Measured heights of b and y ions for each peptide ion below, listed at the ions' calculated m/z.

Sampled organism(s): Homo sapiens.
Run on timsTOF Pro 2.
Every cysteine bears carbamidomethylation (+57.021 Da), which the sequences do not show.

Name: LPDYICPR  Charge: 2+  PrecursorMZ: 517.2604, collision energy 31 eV
mz[326.1711]=57 "b3",mz[432.2024]=67 "y3",mz[545.2864]=22 "y4",mz[708.3497]=77 "y5",
mz[823.3767]=100 "y6",mz[920.4294]=31 "y7"

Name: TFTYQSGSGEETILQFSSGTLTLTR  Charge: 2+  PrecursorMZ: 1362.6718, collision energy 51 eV
mz[490.2984]=21 "y4",mz[935.5156]=75 "y9",mz[1058.4425]=81 "b10",mz[1082.5841]=29 "y10",
mz[1210.6426]=44 "y11",mz[1288.5328]=19 "b12",mz[1323.7267]=100 "y12",mz[1401.6168]=19 "b13",
mz[1514.7009]=62 "b14",mz[1642.7595]=23 "b15"

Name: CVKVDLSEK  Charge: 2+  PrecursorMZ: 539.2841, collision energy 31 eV
mz[260.1064]=24 "b2",mz[276.1554]=65 "y2",mz[363.1874]=67 "y3",mz[476.2715]=100 "y4",
mz[487.2697]=42 "b4",mz[591.2985]=75 "y5",mz[602.2966]=41 "b5",mz[690.3668]=94 "y6",
mz[818.4618]=74 "y7"

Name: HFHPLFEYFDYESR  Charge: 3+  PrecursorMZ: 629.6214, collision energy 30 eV
mz[262.1510]=9 "y2",mz[285.1346]=25 "b2",mz[316.6688]=26 "b5++",mz[390.2030]=49 "b6++",
mz[391.1936]=30 "y3",mz[422.1935]=66 "b3",mz[454.7243]=96 "b7++",mz[536.2560]=37 "b8++",
mz[554.2569]=65 "y4",mz[632.3303]=32 "b5",mz[667.3036]=36 "b10++",mz[669.2839]=71 "y5",
mz[733.3353]=100 "y11++",mz[779.3987]=51 "b6",mz[816.3522]=42 "y6",mz[908.4413]=36 "b7",
mz[979.4156]=51 "y7",mz[1071.5046]=29 "b8",mz[1108.4581]=10 "y8",mz[1255.5266]=28 "y9"

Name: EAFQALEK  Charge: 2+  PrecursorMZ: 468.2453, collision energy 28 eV
mz[389.2395]=32 "y3",mz[460.2766]=100 "y4",mz[588.3351]=10 "y5",mz[660.3351]=13 "b6",
mz[735.4036]=30 "y6",mz[806.4407]=7 "y7"

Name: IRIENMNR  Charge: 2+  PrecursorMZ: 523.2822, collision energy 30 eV
mz[383.2765]=51 "b3",mz[512.3191]=96 "b4",mz[534.2453]=60 "y4",mz[626.3621]=49 "b5",
mz[663.2879]=67 "y5",mz[757.4025]=26 "b6",mz[776.3719]=74 "y6",mz[871.4454]=49 "b7",
mz[932.4731]=100 "y7"

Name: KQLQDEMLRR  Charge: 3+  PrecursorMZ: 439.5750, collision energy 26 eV
mz[288.1759]=47 "y4++",mz[352.6972]=84 "y5++",mz[370.2449]=83 "b3",mz[410.2107]=53 "y6++",
mz[444.3041]=78 "y3",mz[474.2400]=100 "y7++",mz[530.7820]=79 "y8++",mz[575.3446]=33 "y4",
mz[594.8113]=100 "y9++",mz[613.3304]=30 "b5",mz[704.3872]=12 "y5",mz[819.4141]=45 "y6",
mz[873.4135]=10 "b7",mz[947.4727]=13 "y7"